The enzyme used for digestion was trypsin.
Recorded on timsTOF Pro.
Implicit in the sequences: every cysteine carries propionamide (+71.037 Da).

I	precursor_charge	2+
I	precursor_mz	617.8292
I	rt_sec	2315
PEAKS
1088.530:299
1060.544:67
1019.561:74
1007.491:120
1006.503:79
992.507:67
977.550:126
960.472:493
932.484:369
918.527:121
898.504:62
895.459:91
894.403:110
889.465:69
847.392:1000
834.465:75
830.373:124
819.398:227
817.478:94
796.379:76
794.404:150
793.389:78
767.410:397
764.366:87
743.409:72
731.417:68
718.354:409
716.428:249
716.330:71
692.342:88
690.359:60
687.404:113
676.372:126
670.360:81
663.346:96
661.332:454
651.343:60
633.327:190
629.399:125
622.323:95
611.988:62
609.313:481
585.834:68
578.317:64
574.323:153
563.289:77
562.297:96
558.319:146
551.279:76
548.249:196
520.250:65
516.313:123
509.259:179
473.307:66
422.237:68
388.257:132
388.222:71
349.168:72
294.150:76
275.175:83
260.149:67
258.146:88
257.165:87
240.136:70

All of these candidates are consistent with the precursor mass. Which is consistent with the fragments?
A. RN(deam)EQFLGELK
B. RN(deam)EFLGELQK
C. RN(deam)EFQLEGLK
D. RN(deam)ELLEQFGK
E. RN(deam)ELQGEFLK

B, i.e. RN(deam)EFLGELQK.

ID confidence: confident
Assignments: 258.146 is y_2-NH3, 275.175 is y_2, 388.257 is y_3, 520.250 is a_4, 548.249 is b_4, 574.323 is y_5, 609.313 is precursor-NH3++, 661.332 is b_5, 687.404 is y_6, 690.359 is a_6, 718.354 is b_6, 819.398 is a_7, 830.373 is b_7-NH3, 834.465 is y_7, 847.392 is b_7, 932.484 is a_8, 960.472 is b_8, 1060.544 is y_9-H2O, 1088.530 is b_9